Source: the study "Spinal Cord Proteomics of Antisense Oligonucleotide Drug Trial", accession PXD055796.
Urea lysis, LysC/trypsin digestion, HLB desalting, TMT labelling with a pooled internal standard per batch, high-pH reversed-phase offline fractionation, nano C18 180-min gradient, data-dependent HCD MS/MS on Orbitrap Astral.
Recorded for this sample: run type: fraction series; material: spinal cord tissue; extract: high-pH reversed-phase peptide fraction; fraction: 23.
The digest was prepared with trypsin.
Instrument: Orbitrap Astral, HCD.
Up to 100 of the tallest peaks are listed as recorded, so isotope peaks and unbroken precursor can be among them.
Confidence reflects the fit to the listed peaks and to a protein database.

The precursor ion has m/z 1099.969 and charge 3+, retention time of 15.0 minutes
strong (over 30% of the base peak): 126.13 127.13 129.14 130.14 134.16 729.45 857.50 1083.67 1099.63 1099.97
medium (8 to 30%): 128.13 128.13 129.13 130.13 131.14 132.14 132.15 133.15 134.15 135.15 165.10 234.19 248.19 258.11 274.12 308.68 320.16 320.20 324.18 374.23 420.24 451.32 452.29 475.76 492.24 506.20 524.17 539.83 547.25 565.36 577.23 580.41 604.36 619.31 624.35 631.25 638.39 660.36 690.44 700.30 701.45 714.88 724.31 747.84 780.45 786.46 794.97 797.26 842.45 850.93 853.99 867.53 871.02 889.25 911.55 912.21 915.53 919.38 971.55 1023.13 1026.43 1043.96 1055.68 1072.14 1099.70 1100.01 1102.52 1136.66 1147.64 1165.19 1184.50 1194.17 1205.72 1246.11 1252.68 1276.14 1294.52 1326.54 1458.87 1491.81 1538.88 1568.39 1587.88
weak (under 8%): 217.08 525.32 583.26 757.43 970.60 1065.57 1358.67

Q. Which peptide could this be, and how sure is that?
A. (tmtpro)-DVPIGAIIC(cam)ITVGK(tmtpro)PEDIEAFK(tmtpro)
Estimated confidence: near certain, 99%

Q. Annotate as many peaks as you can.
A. y1 = 451.32 | y5 = 911.55 | y8 = 1252.68 | y12++ = 971.55 | b1 = 420.24 | b4 = 729.45 | b5 = 786.46 | b6 = 857.50 | b7 = 970.60 | b8 = 1083.67 | b15++ = 1072.14 | b16++ = 1136.66 | b17++ = 1194.17 | y4-H2O = 780.45 | b12-H2O = 1538.88 | a4 = 701.45 | a8 = 1055.68 | precursor+++ = 1099.97 | TVGK(tmtpro) internal = 690.44 | tag reporter = 126.13 | tag reporter = 127.13 | tag reporter = 128.13 | tag reporter = 128.13 | tag reporter = 129.13 | tag reporter = 129.14 | tag reporter = 130.13 | tag reporter = 130.14 | tag reporter = 131.14 | tag reporter = 132.14 | tag reporter = 132.15 | tag reporter = 133.15 | tag reporter = 134.15 | tag reporter = 134.16 | tag reporter = 135.15

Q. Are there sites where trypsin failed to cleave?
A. None present.